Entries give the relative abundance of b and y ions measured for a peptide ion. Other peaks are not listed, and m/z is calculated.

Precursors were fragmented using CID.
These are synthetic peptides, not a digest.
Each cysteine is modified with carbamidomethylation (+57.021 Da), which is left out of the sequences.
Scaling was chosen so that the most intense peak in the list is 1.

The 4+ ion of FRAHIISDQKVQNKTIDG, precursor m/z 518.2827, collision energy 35
> 191.066 0.04 = y2
> 256.640 0.08 = b4²⁺
> 304.177 0.04 = b2
> 313.182 0.28 = b5²⁺
> 314.171 0.10 = b8³⁺
> 356.858 0.10 = b9³⁺
> 369.724 0.39 = b6²⁺
> 377.544 0.01 = y10³⁺
> 388.201 0.05 = y7²⁺
> 399.556 0.01 = b10³⁺
> 405.198 0.04 = y4
> 413.240 0.06 = b7²⁺
> 415.886 0.02 = y11³⁺
> 432.579 0.12 = b11³⁺
> 437.735 0.06 = y8²⁺
> 444.897 0.03 = y12³⁺
> 470.754 0.39 = b8²⁺
> 475.265 0.05 = b12³⁺
> 482.591 0.10 = y13³⁺
> 501.783 0.07 = y9²⁺
> 512.273 0.57 = b4
> 513.279 0.09 = b13³⁺
> 533.293 0.02 = y5
> 534.783 0.07 = b9²⁺
> 555.978 0.03 = b14³⁺
> 565.812 0.21 = y10²⁺
> 589.651 0.11 = y16³⁺
> 598.830 0.10 = b10²⁺
> 623.325 0.15 = y11²⁺
> 625.357 0.42 = b5
> 627.355 0.10 = b16³⁺
> 641.685 0.02 = y17³⁺
> 647.336 0.10 = y6
> 648.365 0.06 = b11²⁺
> 665.697 0.04 = b17³⁺
> 666.841 1.00 = y12²⁺
> 712.394 0.03 = b12²⁺
> 723.383 0.85 = y13²⁺
> 738.441 0.04 = b6
> 769.415 0.01 = b13²⁺
> 775.394 0.07 = y7
> 779.925 0.04 = y14²⁺
> 825.473 0.01 = b7
> 833.463 0.02 = b14²⁺
> 848.455 0.01 = y15²⁺
> 874.463 0.05 = y8
> 940.500 0.02 = b8

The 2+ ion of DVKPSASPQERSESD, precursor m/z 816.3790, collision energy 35
> 343.198 0.01 = b3
> 593.253 0.02 = y5
> 598.320 0.04 = b6
> 645.284 0.46 = y12²⁺
> 685.352 0.04 = b7
> 706.344 0.07 = b13²⁺
> 709.331 0.41 = y13²⁺
> 722.295 0.01 = y6
> 749.860 0.07 = b14²⁺
> 758.866 1.00 = y14²⁺
> 947.406 0.11 = y8
> 1034.438 0.11 = y9
> 1039.505 0.03 = b10
> 1105.476 0.03 = y10
> 1192.508 0.06 = y11
> 1289.560 0.72 = y12

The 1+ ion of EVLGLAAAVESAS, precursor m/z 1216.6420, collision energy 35
> 583.345 0.08 = b6
> 634.304 0.03 = y7
> 654.382 0.10 = b7
> 705.341 0.03 = y8
> 725.419 0.32 = b8
> 824.488 0.70 = b9
> 875.447 0.02 = y10
> 953.530 0.75 = b10
> 988.531 0.03 = y11
> 1040.562 0.43 = b11
> 1087.599 0.02 = y12
> 1111.599 1.00 = b12

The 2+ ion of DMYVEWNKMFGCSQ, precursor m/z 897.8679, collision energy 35
> 394.139 0.09 = y3
> 410.138 0.15 = b3
> 429.186 0.04 = y7²⁺
> 451.161 0.19 = y4
> 486.207 0.02 = y8²⁺
> 509.206 0.09 = b4
> 533.737 0.04 = b8²⁺
> 579.247 0.02 = y9²⁺
> 598.229 0.35 = y5
> 599.257 0.13 = b9²⁺
> 638.249 0.28 = b5
> 643.768 0.07 = y10²⁺
> 672.791 0.06 = b10²⁺
> 693.302 0.04 = y11²⁺
> 701.302 0.06 = b11²⁺
> 729.269 0.24 = y6
> 774.834 0.19 = y12²⁺
> 781.317 0.15 = b12²⁺
> 824.328 1.00 = b6
> 840.354 0.31 = y13²⁺
> 857.364 0.26 = y7
> 938.371 0.13 = b7
> 971.407 0.26 = y8
> 1066.466 0.15 = b8
> 1157.487 0.26 = y9
> 1197.507 0.44 = b9
> 1286.529 0.24 = y10
> 1344.575 0.69 = b10
> 1385.598 0.07 = y11
> 1401.597 0.11 = b11
> 1561.627 0.28 = b12
> 1648.659 0.15 = b13

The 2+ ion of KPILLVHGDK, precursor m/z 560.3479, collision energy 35
> 226.155 0.16 = b2
> 262.140 0.12 = y2
> 319.161 0.28 = y3
> 339.239 0.08 = b3
> 401.271 0.08 = b7²⁺
> 429.782 0.12 = b8²⁺
> 447.774 0.12 = y8²⁺
> 452.323 0.24 = b4
> 456.220 0.24 = y4
> 487.295 0.32 = b9²⁺
> 496.300 0.92 = y9²⁺
> 555.289 0.08 = y5
> 565.407 0.04 = b5
> 664.476 0.24 = b6
> 668.373 0.28 = y6
> 781.457 0.28 = y7
> 801.535 0.16 = b7
> 858.556 0.12 = b8
> 894.541 0.32 = y8
> 973.583 0.40 = b9
> 991.594 1.00 = y9

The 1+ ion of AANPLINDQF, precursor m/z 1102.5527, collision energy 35
> 467.261 0.06 = b5
> 523.215 0.03 = y4
> 580.345 0.39 = b6
> 636.299 0.12 = y5
> 694.388 0.09 = b7
> 749.383 0.01 = y6
> 809.415 0.26 = b8
> 846.436 1.00 = y7
> 937.474 0.52 = b9
> 960.479 0.29 = y8
> 1031.516 0.01 = y9

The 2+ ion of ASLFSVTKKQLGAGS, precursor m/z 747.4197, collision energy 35
> 272.160 0.06 = b3
> 330.687 0.03 = y7²⁺
> 404.214 0.06 = y5
> 419.229 0.06 = b4
> 445.259 0.06 = y9²⁺
> 481.787 0.03 = b9²⁺
> 494.793 0.06 = y10²⁺
> 506.261 0.06 = b5
> 532.273 0.09 = y6
> 538.309 0.23 = y11²⁺
> 545.816 0.03 = b10²⁺
> 602.358 0.20 = b11²⁺
> 605.329 0.09 = b6
> 611.843 0.43 = y12²⁺
> 630.869 0.14 = b12²⁺
> 660.367 0.37 = y7
> 666.388 0.29 = b13²⁺
> 668.385 0.31 = y13²⁺
> 694.898 1.00 = b14²⁺
> 706.377 0.17 = b7
> 711.901 0.31 = y14²⁺
> 788.462 0.23 = y8
> 834.472 0.06 = b8
> 889.510 0.63 = y9
> 962.567 0.20 = b9
> 988.579 0.31 = y10
> 1075.611 0.37 = y11
> 1090.625 0.17 = b10
> 1203.710 0.17 = b11
> 1222.679 0.09 = y12
> 1260.731 0.03 = b12

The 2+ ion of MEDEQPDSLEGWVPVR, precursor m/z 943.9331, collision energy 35
> 371.240 0.36 = y3
> 376.117 0.04 = b3
> 470.309 0.22 = y4
> 505.160 0.05 = b4
> 521.788 0.02 = y9²⁺
> 633.218 0.18 = b5
> 656.388 0.03 = y5
> 691.857 0.02 = y12²⁺
> 713.409 0.20 = y6
> 813.892 0.02 = y14²⁺
> 842.452 0.16 = y7
> 845.298 0.03 = b7
> 932.330 0.02 = b8
> 955.536 0.06 = y8
> 1042.568 0.08 = y9
> 1045.414 0.06 = b9
> 1157.595 0.05 = y10
> 1174.457 0.09 = b10
> 1231.478 0.02 = b11
> 1254.648 1.00 = y11
> 1382.706 0.08 = y12
> 1417.558 0.16 = b12
> 1511.749 0.01 = y13
> 1516.626 0.37 = b13
> 1626.776 0.01 = y14
> 1712.747 0.03 = b15